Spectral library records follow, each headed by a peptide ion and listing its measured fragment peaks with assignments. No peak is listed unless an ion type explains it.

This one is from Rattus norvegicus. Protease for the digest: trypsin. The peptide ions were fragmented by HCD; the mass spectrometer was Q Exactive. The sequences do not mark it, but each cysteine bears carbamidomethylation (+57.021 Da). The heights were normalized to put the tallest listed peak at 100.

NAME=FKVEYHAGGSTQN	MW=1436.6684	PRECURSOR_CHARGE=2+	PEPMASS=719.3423
• 186.087 → 100 = int(AGG)
• 243.110 → 34 = y2-H2O
• 244.092 → 33 = y2-NH3
• 261.120 → 29 = y2
• 276.170 → 79 = b2
• 357.226 → 19 = b3-H2O
• 771.327 → 27 = y8
• 804.397 → 24 = b6
• 875.430 → 20 = b7
• 934.403 → 20 = y9
• 1162.507 → 50 = y11
• 1177.560 → 19 = b11
• 1305.603 → 19 = b12
$$$$
Est. probability: 0.99